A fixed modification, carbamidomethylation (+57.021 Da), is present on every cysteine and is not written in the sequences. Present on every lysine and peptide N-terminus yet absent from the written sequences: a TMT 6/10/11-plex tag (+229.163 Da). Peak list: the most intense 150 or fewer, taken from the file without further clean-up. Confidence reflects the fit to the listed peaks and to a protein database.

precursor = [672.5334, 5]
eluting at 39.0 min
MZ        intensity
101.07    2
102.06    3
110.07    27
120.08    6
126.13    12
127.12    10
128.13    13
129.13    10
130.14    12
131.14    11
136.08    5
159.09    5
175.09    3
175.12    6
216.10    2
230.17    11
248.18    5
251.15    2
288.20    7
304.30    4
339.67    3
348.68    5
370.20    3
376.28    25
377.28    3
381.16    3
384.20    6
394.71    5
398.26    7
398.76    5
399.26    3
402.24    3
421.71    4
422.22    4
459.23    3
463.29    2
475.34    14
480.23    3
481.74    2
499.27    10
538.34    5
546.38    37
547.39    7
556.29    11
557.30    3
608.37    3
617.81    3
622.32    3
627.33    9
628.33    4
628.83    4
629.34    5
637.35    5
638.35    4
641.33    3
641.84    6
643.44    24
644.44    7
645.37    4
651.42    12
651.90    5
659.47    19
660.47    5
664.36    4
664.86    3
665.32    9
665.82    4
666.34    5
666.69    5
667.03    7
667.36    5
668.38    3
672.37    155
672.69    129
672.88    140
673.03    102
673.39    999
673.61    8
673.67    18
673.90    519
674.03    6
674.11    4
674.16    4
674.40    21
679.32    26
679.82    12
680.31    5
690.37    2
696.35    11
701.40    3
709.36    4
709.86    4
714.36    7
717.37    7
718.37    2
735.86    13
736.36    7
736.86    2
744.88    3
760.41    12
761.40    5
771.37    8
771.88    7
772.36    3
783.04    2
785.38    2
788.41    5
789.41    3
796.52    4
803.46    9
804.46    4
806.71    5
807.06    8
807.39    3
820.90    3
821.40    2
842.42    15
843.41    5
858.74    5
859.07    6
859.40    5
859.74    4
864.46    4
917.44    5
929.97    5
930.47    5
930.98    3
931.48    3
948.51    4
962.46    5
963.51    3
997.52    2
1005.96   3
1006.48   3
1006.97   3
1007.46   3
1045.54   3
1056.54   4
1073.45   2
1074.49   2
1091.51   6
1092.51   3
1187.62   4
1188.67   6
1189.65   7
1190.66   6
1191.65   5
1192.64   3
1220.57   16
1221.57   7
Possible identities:
  GPN(+0.98)GASAGVAAQHSQCFAAWYGHCPGLK, 95%
Molecular formula: C142[13C]8H222N40[15N]2O42S2
Calculated mass: 3357.6177 Da
Mass error: +3.8 ppm
Matched intensity: 13%
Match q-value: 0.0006
Protein: Pyruvate dehydrogenase E1 component subunit beta, mitochondrial (Pdhb, P49432)
Location: 146-173
Protein's organism: Rattus norvegicus
Residues the ladder does not order: G1-N3, A11-Q12, Q15-F17, A19-H23, G26-L27
Ion assignments:
immonium Q: 101.07
immonium H: 110.07
immonium F: 120.08
tag reporter: 126.13
tag reporter: 127.12
tag reporter: 128.13
tag reporter: 129.13
tag reporter: 130.14
tag reporter: 131.14
immonium Y: 136.08
immonium W: 159.09
int. GAS: 216.10
tag ion: 230.17
y(1): 376.28
y(1) iso1: 377.28
y(5)^2+: 402.24
b(3): 499.27
y(3): 546.38
y(3) iso1: 547.39
b(4): 556.29
b(4) iso1: 557.30
b(5): 627.33
b(5) iso1: 628.33
y(4): 643.44
y(4) iso1: 644.44
b(13)-NH3^2+: 666.34
b(6)-H2O: 696.35
y(10)^2+: 709.36
y(10)^2+ iso1: 709.86
b(6): 714.36
y(11)^2+: 744.88
y(18)^3+: 783.04
b(7): 785.38
y(5): 803.46
y(5) iso1: 804.46
y(19)^3+: 806.71
b(8): 842.42
y(21)^3+: 858.74
y(21)^3+ iso1: 859.07
y(21)^3+ iso2: 859.40
y(21)^3+ iso3: 859.74
y(14)^2+: 962.46
y(15)^2+: 1005.96
y(16)^2+: 1074.49
b(20)-NH3^2+: 1091.51

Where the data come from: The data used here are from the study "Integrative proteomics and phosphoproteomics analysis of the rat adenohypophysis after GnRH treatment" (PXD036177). The sample analysed here came from Rattus norvegicus. The sample: material: adenohypophysis; multiplexed conditions: negative control and GnRH (gonadorelin) treated. The peptides come from proteins digested with trypsin. Mass spectrometer: Q Exactive HF. Fragmentation method: HCD.